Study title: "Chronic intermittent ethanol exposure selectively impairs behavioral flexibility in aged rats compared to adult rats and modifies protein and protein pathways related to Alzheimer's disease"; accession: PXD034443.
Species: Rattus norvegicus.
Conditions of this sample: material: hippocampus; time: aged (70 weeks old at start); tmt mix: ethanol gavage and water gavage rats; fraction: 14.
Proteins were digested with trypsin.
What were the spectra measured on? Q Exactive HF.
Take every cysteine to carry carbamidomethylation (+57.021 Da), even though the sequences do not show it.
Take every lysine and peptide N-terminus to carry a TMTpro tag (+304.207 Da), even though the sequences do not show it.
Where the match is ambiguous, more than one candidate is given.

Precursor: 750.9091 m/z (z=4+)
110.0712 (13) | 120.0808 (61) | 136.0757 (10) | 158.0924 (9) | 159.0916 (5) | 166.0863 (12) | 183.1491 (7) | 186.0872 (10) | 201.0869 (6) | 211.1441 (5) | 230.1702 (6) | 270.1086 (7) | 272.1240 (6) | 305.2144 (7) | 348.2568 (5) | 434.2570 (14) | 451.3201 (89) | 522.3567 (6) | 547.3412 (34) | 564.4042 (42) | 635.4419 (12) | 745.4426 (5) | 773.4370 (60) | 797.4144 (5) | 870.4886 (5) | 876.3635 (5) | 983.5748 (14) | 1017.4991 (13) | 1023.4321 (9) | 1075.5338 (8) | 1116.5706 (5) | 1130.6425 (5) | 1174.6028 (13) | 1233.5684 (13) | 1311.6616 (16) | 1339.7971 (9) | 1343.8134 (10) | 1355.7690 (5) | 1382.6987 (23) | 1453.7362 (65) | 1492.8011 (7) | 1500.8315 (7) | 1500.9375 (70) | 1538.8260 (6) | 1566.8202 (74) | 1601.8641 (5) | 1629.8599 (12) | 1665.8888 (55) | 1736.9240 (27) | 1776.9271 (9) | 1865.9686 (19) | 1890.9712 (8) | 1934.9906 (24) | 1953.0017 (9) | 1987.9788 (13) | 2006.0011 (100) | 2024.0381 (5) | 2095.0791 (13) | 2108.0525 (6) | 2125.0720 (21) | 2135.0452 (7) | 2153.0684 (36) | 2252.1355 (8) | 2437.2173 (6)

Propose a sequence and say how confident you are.
ELPEPLFTFNHFNDFVNAIK [99%]

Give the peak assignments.
ion	m/z
b14	2006.00
y1	451.32
immonium F	120.08
b4	773.44
y2	564.40
b15	2153.07
b2	547.34
a15	2125.07
b6	983.57
b1	434.26
immonium H	110.07
b14-H2O	1987.98
b11	1629.86
y3	635.44
internal NA	186.09
b12	1776.93
internal NA-CO	158.09
b13	1890.97
b16	2252.14
b10	1492.80
b15-H2O	2135.05
internal LP-CO	183.15
cleaved tag	305.21
b18	2437.22
b7	1130.64
a11	1601.86
b5	870.49
a4	745.44
internal LP	211.14

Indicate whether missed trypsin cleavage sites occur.
It has none.